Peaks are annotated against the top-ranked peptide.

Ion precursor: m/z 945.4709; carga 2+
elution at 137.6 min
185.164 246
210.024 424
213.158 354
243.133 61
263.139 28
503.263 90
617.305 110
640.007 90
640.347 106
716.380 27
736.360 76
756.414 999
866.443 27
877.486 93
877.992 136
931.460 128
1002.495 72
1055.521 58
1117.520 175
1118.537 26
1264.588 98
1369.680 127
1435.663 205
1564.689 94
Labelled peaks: 503.263 = y5, 617.305 = y6, 716.380 = y7, 931.460 = y9, 1002.495 = y10, 1117.520 = y11, 1264.588 = y12, 1435.663 = y14, 1564.689 = y15, 213.158 = b2, 1369.680 = b13-H2O, 185.164 = a2, 243.133 = int IE
Leading candidate: VIIEGNFDASQVNGPAMK
Estimated probability: 99%
Calculated monoisotopic mass: 1888.9353 Da
Intensity explained: 46%
Protein's organism: Pseudomonas putida
Neutral mass: 1888.927 Da

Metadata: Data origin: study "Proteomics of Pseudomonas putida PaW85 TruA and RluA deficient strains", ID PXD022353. Species sampled: Pseudomonas putida KT2440. The sample: strain: PaW85 (KT2440 isogenic); material: whole cells; genotype: rluA deletion; medium: M9 glucose + casamino acids; time: mid-log phase. The peptides result from digestion with trypsin. Acquired on LTQ Orbitrap XL.